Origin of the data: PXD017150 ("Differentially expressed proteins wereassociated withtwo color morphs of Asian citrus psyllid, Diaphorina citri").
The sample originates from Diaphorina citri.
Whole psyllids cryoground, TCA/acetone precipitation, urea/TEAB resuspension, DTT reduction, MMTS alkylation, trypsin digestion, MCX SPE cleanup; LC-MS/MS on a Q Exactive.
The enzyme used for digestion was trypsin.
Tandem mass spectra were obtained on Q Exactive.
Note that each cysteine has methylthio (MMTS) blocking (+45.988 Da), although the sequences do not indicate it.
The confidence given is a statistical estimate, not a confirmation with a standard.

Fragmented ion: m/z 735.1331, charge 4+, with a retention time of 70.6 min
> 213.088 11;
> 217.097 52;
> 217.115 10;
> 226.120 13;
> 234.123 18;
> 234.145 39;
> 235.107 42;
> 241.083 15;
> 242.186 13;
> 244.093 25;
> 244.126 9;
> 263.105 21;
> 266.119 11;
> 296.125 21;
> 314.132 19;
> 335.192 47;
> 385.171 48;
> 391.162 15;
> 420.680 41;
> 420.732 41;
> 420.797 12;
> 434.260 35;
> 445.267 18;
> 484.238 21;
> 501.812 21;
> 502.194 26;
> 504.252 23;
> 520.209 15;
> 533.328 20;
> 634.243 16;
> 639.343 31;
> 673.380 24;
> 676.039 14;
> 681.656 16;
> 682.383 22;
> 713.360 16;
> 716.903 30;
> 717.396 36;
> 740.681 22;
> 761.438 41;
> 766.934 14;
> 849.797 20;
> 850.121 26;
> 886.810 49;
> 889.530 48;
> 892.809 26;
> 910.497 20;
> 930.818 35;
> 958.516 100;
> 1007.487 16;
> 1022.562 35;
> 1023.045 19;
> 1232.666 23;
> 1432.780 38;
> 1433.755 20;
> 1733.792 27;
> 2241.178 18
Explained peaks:
ion	m/z
y2	234.145
y3	335.192
y4	434.260
y5	533.328
y7	761.438
y8	889.530
y8 2+	445.267
y9 2+	501.812
y11	1232.666
y12 2+	673.380
y13	1432.780
y13 2+	716.903
y18 2+	958.516
y18 3+	639.343
y19 2+	1022.562
y23 3+	849.797
y25 3+	930.818
b2	263.105
b3	391.162
b4	520.209
b5	634.243
y2-NH3	217.115
b4-H2O	502.194
a2	235.107
int. LK	242.186
int. DQ	244.093
int. KD	244.126
int. PSE-H2O	296.125
int. PSE	314.132
int. PSEA	385.171
int. PSEAV	484.238
Possible identities: {"FDQENFLKPSEAVSLDDIKDLVVTSK": "99%"}
Formula: C131H209N31O45
Intensity explained: 60%
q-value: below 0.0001
From protein: LOW QUALITY PROTEIN: apolipophorins-like (LOC103505251, A0A3Q0IJI9)
Position in protein: 2168-2193
Taxon: Diaphorina citri
Measured neutral mass: 2936.503 Da